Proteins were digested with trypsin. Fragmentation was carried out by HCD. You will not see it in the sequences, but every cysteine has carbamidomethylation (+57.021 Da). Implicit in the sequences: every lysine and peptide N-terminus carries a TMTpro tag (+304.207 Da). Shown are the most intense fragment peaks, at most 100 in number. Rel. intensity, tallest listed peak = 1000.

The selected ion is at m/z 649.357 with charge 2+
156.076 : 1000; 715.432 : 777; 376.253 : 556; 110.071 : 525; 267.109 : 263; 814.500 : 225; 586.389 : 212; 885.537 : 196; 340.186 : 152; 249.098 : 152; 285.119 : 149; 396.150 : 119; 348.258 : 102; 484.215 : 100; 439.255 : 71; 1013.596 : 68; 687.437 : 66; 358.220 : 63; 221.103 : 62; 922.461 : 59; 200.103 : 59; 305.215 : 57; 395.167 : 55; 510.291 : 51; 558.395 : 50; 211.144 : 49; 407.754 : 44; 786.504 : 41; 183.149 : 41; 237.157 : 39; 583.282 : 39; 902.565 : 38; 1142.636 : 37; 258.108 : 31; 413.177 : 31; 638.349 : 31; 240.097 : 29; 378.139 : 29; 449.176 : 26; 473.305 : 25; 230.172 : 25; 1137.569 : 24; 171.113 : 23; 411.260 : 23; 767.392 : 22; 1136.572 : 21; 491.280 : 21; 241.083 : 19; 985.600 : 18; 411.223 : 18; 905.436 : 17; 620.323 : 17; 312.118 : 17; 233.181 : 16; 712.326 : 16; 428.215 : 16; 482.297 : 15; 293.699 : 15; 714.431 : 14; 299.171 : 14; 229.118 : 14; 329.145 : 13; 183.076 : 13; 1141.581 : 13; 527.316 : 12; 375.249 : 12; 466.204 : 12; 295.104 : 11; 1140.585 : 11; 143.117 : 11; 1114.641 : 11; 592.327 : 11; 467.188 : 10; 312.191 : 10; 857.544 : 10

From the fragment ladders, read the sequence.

Since the precursor at m/z 649.357 has charge 2+, its neutral mass is 1296.699 Da.

Reading the y ions from the C-terminus, with water plus a proton (19.018) as the start:
y1 156.076: +137.058 = H
y2 285.119: +129.043 = E
y3 413.177: +128.058 = Q
y4 484.215: +71.038 = A
y5 583.282: +99.067 = V
y6 712.326: +129.044 = E
y8 922.461: +210.135 = a mass that would fit L/I + P
From the final y ion to the whole peptide (MH+): 375.25 = A with the terminal +304.21

b ladder, read from the N-terminal end, beginning with a proton (1.007):
b1 376.253: +375.246 = A with the terminal +304.21
b2 473.305: +97.052 = P
b3 586.389: +113.084 = L/I
b4 715.432: +129.043 = E
b5 814.500: +99.068 = V
b6 885.537: +71.037 = A
b7 1013.596: +128.059 = Q
b8 1142.636: +129.040 = E
Last b ion to whole peptide (MH+, less water): 137.06 = H

The peptide in the match is APLEVAQEH, at 1296.700 Da by calculation. The masses do not tell L from I, so that choice is not read from the ladders.

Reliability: secure
Peaks accounted for:
y1 156.076
y2 285.119
y3 413.177
y4 484.215
y5 583.282
y6 712.326
y8 922.461
b1 376.253
b2 473.305
b3 586.389
b4 715.432
b5 814.500
b6 885.537
b7 1013.596
b8 1142.636
y2-H2O 267.109
y3-H2O 395.167
y3-NH3 396.150
y4-H2O 466.204
y4-NH3 467.188
y8-NH3 905.436
a1 348.258
a3 558.395
a4 687.437
a5 786.504
a6 857.544
a7 985.600
a8 1114.641
int(VA-CO) 143.117
int(VA) 171.113
int(PL-CO) 183.149
int(AQ) 200.103
int(PL) 211.144
int(EV) 229.118
int(QE-H2O) 240.097
int(QE) 258.108
int(VAQ) 299.171
int(AQE) 329.145
int(PLE) 340.186
int(EVAQ) 428.215
int(PLEV) 439.255
int(PLEVA) 510.291
int(PLEVAQ) 638.349
Imm-H 110.071
whole tag 305.215